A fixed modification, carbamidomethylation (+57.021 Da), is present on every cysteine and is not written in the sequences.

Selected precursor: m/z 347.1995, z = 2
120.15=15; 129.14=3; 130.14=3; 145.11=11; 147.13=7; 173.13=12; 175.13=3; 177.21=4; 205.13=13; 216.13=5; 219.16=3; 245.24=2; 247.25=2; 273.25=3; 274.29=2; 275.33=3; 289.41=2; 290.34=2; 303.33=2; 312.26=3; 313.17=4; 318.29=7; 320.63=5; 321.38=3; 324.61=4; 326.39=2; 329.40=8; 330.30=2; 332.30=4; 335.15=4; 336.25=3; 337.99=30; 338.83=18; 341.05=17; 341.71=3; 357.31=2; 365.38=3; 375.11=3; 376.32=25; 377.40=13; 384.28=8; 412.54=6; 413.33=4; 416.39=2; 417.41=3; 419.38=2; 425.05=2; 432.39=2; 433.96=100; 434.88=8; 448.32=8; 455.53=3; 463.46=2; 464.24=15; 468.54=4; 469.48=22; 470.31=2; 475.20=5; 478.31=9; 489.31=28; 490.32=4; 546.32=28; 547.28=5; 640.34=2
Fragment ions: 147.13 y1, 275.33 y3, 376.32 y4, 489.31 y5, 546.32 y6, 205.13 b2, 318.29 b3, 490.32 b5, 129.14 y1-H2O, 177.21 a2
Top hit: FGITAGK, 0.98
Modifications: none; Chemical formula: C32H52N8O9; Monoisotopic mass: 692.3857 Da; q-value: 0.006

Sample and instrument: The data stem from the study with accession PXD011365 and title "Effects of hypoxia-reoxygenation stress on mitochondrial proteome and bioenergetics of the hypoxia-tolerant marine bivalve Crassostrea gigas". The material is from Magallana gigas. Recorded for this sample: material: gill mitochondria; extract: phosphoprotein-enriched mitochondrial proteins. Enzyme: trypsin. Fragment masses are of low resolution, good to about 0.5 m/z.